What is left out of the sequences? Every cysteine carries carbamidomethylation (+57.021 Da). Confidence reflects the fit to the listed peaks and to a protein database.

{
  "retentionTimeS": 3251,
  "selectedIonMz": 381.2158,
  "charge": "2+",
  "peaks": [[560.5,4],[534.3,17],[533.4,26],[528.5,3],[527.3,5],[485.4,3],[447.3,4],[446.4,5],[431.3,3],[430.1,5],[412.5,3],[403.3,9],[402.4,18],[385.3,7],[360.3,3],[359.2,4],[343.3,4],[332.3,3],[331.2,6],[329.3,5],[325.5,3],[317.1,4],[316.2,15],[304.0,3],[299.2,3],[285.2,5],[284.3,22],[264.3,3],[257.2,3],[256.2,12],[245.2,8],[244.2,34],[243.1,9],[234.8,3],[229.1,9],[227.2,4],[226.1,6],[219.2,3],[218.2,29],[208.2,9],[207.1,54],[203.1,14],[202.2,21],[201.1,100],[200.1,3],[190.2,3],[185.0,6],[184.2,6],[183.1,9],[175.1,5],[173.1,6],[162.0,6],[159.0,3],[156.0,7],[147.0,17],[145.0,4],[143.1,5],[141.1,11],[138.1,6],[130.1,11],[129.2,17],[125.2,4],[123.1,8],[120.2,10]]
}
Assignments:
mz,ion
129.2,y1-H2O
147.0,y1
201.1,a2
218.2,y2
229.1,b2
331.2,y3
402.4,y4
533.4,y5
What it could be:
1) DLMALAK	99%
PTMs: none
Theoretical neutral mass: 760.4153 Da
Precursor error: +2.3 ppm
Cleavages seen: 5 of 6
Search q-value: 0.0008
Measured neutral mass: 760.417 Da

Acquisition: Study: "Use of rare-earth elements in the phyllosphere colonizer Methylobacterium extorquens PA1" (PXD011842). Organism(s): Methylorubrum extorquens PA1. The sample: strain: PA1; material: bacterial cells. Enzyme: trypsin. Note that the data were acquired on Orbitrap Fusion with HCD fragmentation. The fragment scans are low resolution (about ±0.5 m/z).